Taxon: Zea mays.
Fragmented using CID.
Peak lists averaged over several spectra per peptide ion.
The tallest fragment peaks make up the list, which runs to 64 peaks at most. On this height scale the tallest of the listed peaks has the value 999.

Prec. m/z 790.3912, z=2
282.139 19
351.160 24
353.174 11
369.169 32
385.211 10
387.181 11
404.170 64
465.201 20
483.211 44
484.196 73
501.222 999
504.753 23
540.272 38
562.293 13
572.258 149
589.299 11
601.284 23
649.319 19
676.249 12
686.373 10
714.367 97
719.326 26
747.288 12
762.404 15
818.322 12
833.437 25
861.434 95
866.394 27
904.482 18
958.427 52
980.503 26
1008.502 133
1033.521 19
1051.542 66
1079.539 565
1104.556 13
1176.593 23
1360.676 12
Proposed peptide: RLDSEIFFAPPSSN (confident, 99%)
Elemental formula: C71H106N18O23 | Monoisotopic mass: 1578.7678 Da | Share of listed intensity explained: 91% | Cleavages seen: 8 of 13
Labelled peaks: {"y4": 404.17, "y5": 501.22, "y6": 572.26, "y7": 719.33, "y8": 866.39, "b3": 385.21, "b5": 601.28, "b6": 714.37, "b7": 861.43, "b8": 1008.50, "b8²⁺": 504.75, "b9": 1079.54, "b9²⁺": 540.27, "b10": 1176.59, "b12": 1360.68, "y5-H2O": 483.21, "y5-NH3": 484.20, "a6": 686.37, "a7": 833.44, "a8": 980.50, "a9": 1051.54, "internal PPS": 282.14, "internal APPS": 353.17, "internal PPSS": 369.17}